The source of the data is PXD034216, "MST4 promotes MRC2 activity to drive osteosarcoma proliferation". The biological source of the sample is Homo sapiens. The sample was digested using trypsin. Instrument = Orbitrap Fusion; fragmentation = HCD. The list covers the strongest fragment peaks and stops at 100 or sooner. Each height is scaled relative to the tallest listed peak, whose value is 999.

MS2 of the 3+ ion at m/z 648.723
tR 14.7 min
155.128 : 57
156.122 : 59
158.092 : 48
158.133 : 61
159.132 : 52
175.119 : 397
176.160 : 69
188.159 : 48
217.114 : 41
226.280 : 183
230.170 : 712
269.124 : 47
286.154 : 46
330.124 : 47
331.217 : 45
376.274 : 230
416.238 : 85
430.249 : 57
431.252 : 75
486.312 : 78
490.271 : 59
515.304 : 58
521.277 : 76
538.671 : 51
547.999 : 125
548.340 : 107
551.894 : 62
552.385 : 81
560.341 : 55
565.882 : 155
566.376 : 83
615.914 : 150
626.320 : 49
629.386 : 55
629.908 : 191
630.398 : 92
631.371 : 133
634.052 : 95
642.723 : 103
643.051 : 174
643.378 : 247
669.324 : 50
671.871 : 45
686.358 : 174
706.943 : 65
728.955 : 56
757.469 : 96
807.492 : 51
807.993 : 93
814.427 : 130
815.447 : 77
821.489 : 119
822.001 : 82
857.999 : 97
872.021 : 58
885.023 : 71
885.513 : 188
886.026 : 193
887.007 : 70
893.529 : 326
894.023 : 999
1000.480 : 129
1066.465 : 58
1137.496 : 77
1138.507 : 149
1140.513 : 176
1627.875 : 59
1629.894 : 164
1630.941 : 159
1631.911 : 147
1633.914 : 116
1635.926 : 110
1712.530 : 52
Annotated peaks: y1 +R 175.119 | y6 686.358 | y7 +Q 814.427 | y9 +GE 1000.480 | b4++ 565.882 | b5++ +Q 629.908 | b7++ +PT 728.955 | b8++ +G 757.469 | b9++ +Q 821.489 | b10++ +Q 885.513 | y1-NH3 158.092 | y2-NH3 286.154 | y6-NH3 669.324 | prec-H2O+++ 642.723 | prec-NH3+++ 643.051 | whole tag 230.170
Possible peptides: {"(+229.16)-K(+229.16)K(+229.16)GEQPTGQQR": "firm, 99%"}
Calculated mass: 1943.1521 Da; Intensity explained: 31%; Cleavages seen: 7 of 10; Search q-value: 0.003; Measured neutral mass: 1943.147 Da